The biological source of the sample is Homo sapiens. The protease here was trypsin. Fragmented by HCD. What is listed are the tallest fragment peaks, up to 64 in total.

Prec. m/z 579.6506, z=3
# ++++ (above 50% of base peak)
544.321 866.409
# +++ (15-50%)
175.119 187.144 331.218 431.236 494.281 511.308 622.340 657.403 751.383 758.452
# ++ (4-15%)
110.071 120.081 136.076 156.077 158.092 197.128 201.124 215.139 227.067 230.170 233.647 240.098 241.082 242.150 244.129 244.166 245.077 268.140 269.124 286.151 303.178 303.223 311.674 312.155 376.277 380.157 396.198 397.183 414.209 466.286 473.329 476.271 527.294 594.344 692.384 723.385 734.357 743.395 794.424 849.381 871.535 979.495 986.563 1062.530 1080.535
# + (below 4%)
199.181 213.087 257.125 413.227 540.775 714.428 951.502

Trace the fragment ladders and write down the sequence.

At charge 3+, a precursor m/z of 579.6506 gives a neutral mass of 1735.930 Da.

y ladder (C-terminus first), start = water + proton (19.018):
y1 175.119: +156.101 = R
y2 303.178: +128.059 = Q
y3 431.236: +128.058 = Q
y4 544.321: +113.085 = L/I
y5 657.403: +113.082 = L/I
y6 758.452: +101.049 = T
y7 871.535: +113.083 = L/I
y8 986.563: +115.028 = D
Final y -> MH+: 750.37 = residues not identified by this step

The b series goes from the N-terminus, and its starting value is a proton (1.007):
b1 331.218: +330.211 = T with the terminal +229.16
b2 494.281: +163.063 = Y
b3 622.340: +128.059 = Q
b4 751.383: +129.043 = E
b5 866.409: +115.026 = D
b6 979.495: +113.086 = L/I
b7 1080.535: +101.040 = T

Result: [TMT6plex]-TYQEDLTLLQQR, 1735.931 Da (calculated). The steps do not tell L from I, so the letters chosen there are not shown by the ladders.

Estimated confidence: 99%
Assignments: 175.119 is y1 | 303.178 is y2 | 431.236 is y3 | 544.321 is y4 | 657.403 is y5 | 758.452 is y6 | 871.535 is y7 | 986.563 is y8 | 331.218 is b1 | 494.281 is b2 | 622.340 is b3 | 751.383 is b4 | 866.409 is b5 | 979.495 is b6 | 1080.535 is b7 | 158.092 is y1-NH3 | 286.151 is y2-NH3 | 413.227 is y3-H2O | 414.209 is y3-NH3 | 527.294 is y4-NH3 | 476.271 is b2-H2O | 734.357 is b4-NH3 | 849.381 is b5-NH3 | 1062.530 is b7-H2O | 303.223 is a1 | 466.286 is a2 | 594.344 is a3 | 723.385 is a4 | 951.502 is a6 | 187.144 is int(LT-CO) | 197.128 is int(LT-H2O) | 215.139 is int(LT) | 227.067 is int(ED-H2O) | 242.150 is int(LQ) | 245.077 is int(ED) | 257.125 is int(QQ) | 136.076 is Imm-Y | 230.170 is whole tag